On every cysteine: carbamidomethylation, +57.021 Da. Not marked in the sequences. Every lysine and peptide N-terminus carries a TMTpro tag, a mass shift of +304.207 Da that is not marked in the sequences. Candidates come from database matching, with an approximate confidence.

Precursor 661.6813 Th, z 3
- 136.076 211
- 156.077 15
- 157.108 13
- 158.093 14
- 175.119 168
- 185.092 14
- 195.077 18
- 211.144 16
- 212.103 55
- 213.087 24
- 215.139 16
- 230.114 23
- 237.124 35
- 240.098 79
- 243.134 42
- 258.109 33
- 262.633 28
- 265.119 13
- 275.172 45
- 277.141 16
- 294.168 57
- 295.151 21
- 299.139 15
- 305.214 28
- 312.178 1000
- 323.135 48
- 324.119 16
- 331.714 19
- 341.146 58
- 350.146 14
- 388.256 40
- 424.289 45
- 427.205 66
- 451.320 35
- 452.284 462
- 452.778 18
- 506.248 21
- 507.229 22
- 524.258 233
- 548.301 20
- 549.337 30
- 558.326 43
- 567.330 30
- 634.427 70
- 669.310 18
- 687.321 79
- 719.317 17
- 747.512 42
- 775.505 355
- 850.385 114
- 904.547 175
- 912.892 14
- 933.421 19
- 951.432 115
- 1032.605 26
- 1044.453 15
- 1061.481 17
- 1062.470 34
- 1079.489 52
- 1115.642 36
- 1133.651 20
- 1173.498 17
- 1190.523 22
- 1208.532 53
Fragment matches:
- y1 +R, 175.119
- y2 +H, 312.178
- y3 +N(+0.98), 427.205
- y4 +P, 524.258
- y4^2, 262.633
- y5 +Y, 687.321
- y6 +Y, 850.385
- y7 +T, 951.432
- y8 +Q, 1079.489
- y9 +E, 1208.532
- b1 +F, 452.284
- b2 +P, 549.337
- b4 +LI, 775.505
- b5 +E, 904.547
- b6 +Q, 1032.605
- b7 +T, 1133.651
- y1-18, 157.108
- y1-17, 158.093
- y2-18, 294.168
- y2-17, 295.151
- y4-18, 506.248
- y4-17, 507.229
- y7-18, 933.421
- y8-18, 1061.481
- y8-17, 1062.470
- y9-18, 1190.523
- b7-18, 1115.642
- a1, 424.289
- a3, 634.427
- a4, 747.512
- internal-PN(+0.98)-28, 185.092
- internal-PL, 211.144
- internal-QT-18, 212.103
- internal-PN(+0.98), 213.087
- internal-IE-28, 215.139
- internal-QT, 230.114
- internal-TY-28, 237.124
- internal-EQ-18, 240.098
- internal-IE, 243.134
- internal-EQ, 258.109
- internal-TY, 265.119
- internal-PN(+0.98)H, 350.146
- immonium Y, 136.076
- cleaved tag, 305.214
Best hit: FPLIEQTYYPN(+0.98)HR
ID confidence: 99%
Other candidates: none
Calculated monoisotopic mass: 1982.0223 Da | Mass error: -0.1 ppm | Matched intensity: 89% | Bonds covered: 11 of 12 | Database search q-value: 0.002 | Protein match: Synapsin-2 (Syn2, Q64332) | Measured neutral mass: 1982.022 Da

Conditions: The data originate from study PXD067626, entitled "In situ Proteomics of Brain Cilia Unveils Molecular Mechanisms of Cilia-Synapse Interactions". Taxonomy: Mus musculus. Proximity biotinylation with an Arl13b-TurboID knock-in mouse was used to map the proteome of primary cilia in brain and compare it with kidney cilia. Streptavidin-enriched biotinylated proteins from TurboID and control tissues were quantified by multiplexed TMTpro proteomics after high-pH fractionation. The sample: extract: streptavidin-enriched biotinylated proteins; fraction: fraction 7. Digested with trypsin. Fragmentation: HCD.